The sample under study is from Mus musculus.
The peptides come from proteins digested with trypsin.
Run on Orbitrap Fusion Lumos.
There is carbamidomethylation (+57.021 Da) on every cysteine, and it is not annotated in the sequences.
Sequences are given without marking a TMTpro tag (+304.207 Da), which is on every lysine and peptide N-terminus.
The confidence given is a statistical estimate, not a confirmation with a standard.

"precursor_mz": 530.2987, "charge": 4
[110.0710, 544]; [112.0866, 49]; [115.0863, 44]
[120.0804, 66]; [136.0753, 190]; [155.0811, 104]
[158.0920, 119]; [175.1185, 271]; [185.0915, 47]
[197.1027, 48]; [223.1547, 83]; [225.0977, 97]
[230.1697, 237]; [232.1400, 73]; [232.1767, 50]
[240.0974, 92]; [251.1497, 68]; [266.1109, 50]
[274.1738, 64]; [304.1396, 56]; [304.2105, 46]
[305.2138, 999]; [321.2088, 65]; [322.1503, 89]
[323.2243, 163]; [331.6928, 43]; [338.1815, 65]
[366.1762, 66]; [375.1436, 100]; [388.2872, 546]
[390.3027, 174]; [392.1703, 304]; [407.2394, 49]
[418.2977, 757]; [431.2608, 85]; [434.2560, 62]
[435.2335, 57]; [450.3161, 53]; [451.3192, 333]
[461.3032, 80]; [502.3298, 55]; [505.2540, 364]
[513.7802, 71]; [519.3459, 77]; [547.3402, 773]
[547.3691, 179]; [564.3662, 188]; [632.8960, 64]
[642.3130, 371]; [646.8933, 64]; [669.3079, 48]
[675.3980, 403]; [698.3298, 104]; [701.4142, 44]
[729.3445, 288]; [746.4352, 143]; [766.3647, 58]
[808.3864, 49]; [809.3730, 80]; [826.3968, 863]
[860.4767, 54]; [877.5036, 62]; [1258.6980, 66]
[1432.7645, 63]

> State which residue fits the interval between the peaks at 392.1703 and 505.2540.
The spacing comes out at 113.0837. That corresponds to leucine or isoleucine (L/I), residue mass 113.0841.

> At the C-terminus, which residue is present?
Residue: arginine (R).

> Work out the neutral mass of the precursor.
That works out to 2117.166 Da: (m/z − 1.00728) × 4.

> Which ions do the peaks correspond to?
110.0710	imm. H
112.0866	imm. R-NH3
158.0920	y1-NH3
175.1185	y1
185.0915	internal PS
197.1027	internal SH-CO
223.1547	internal HL-CO
225.0977	internal SH
232.1400	y2
251.1497	internal HL
304.1396	internal PSH-H2O
305.2138	whole tag
322.1503	internal PSH
338.1815	internal SHL
375.1436	y3-NH3
390.3027	a1
392.1703	y3
418.2977	b1
435.2335	internal PSHL
505.2540	y4
519.3459	a2
547.3402	b2
642.3130	y5
646.8933	b6++
675.3980	b3
729.3445	y6
746.4352	b4
808.3864	y7-H2O
809.3730	y7-NH3
826.3968	y7
860.4767	b5
1258.6980	y8

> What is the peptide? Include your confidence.
LEQANKPSHLCGR
Confidence in the match: very strong, 99%

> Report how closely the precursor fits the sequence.
Error -0.2 ppm vs. calculated m/z 530.2988.